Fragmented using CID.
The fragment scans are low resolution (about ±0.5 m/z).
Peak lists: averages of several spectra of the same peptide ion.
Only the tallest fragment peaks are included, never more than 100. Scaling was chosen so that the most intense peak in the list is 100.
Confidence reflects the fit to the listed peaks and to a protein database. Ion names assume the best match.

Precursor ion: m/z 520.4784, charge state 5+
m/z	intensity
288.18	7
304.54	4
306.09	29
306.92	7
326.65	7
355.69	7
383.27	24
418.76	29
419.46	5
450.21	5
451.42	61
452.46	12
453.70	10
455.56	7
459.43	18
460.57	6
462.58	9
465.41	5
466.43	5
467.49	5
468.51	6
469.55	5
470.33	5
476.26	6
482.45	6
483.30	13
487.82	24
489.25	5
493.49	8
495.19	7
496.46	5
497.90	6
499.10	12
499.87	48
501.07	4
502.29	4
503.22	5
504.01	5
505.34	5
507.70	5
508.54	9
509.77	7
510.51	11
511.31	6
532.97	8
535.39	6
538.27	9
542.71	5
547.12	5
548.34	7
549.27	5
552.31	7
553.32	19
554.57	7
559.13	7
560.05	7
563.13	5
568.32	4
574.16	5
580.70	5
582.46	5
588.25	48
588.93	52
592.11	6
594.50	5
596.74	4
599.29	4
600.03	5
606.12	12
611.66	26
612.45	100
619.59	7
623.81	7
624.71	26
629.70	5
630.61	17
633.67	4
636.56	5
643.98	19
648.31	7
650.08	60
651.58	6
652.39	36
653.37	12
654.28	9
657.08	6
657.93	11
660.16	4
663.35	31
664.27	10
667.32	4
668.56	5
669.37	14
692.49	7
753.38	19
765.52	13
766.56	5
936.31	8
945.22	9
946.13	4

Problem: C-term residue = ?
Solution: Lysine, i.e. K.

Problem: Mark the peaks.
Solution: 451.42 -> y1 | 650.08 -> y14 3+ | 588.25 -> y12 3+ | 652.39 -> b3 | 553.32 -> b2 | 765.52 -> b4 | 452.46 -> y1 13C | 653.37 -> b3 13C | 945.22 -> b14 2+ | 535.39 -> b2-H2O | 766.56 -> b4 13C

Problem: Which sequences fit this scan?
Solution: [iTRAQ8plex]-TFVIASNC[Carbamidomethyl]HPQTIDVC[Carbamidomethyl]K[iTRAQ8plex]
Estimated probability: 0.99

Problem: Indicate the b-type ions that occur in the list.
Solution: b2, b3, b4 and b14.

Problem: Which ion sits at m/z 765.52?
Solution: It is b4 at m/z 765.52: the first 4 residues (TFVI), charge 1+.

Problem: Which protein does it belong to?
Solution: Glycine dehydrogenase (decarboxylating) 1, mitochondrial (GLDP1, Q94B78), residues 238 to 254; it is shared, with other genes numbering 1.